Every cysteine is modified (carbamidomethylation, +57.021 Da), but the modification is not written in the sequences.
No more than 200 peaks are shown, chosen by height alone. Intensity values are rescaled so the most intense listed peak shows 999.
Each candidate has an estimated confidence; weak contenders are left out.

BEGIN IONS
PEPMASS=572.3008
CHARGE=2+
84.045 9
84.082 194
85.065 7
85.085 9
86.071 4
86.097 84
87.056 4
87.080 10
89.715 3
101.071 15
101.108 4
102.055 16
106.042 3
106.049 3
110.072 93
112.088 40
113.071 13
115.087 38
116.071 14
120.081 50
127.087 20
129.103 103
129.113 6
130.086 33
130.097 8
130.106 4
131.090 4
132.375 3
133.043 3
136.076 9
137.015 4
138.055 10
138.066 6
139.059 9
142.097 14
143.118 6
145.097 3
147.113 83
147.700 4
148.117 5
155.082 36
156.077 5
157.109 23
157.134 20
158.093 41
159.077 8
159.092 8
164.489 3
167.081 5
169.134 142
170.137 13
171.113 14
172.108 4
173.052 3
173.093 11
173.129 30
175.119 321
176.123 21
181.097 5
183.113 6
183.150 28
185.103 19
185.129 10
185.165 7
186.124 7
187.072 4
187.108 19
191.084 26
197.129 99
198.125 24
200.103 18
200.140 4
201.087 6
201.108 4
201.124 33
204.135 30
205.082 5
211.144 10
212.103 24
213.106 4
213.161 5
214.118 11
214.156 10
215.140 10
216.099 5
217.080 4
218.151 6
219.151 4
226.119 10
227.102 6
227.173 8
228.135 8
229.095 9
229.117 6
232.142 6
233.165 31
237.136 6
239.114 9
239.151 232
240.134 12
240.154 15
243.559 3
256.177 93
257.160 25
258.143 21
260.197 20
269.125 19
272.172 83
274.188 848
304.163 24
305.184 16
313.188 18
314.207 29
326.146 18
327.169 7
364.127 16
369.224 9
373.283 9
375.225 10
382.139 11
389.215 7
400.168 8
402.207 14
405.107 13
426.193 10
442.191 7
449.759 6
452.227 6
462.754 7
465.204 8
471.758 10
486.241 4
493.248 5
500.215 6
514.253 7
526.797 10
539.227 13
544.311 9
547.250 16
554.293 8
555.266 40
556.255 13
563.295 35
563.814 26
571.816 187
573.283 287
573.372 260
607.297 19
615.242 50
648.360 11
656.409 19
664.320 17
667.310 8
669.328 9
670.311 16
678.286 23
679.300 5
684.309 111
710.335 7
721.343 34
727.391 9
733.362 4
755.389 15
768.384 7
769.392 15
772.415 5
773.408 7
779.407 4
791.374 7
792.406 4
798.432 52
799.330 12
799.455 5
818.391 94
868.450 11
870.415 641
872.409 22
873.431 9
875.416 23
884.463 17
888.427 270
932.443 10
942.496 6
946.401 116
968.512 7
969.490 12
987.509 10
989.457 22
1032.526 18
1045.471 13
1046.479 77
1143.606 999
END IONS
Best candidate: VRPICEDVR, 99%
Mods: only the fixed ones | Error: +0.4 ppm | Bonds covered: 6 of 8
Ion assignments: 84.045 E-H2O immonium, 86.097 L/I immonium, 102.055 E immonium, 112.088 R-NH3 immonium, 129.113 R immonium, 133.043 C(cam) immonium, 157.109 y1-H2O, 158.093 y1-NH3, 175.119 y1, 176.123 y1 isotope, 183.150 int PI-CO, 211.144 int PI, 239.151 b2-NH3, 240.154 b2-NH3 isotope, 256.177 b2, 257.160 y2-NH3, 274.188 y2, 389.215 y3, 405.107 int CED, 500.215 int PICE, 514.253 y8-NH3^2, 563.295 parent-H2O^2, 615.242 int PICED, 678.286 y5, 727.391 a6, 755.389 b6, 791.374 y6, 870.415 b7, 888.427 y7, 969.490 b8

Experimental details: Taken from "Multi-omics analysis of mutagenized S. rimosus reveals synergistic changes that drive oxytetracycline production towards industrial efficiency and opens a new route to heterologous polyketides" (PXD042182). This sample is of Streptomyces rimosus subsp. rimosus origin. Sample details: material: cells. Protease used: trypsin. Source instrument: Q Exactive HF. Fragments with a clear isotope pattern were recalculated as singly charged ions.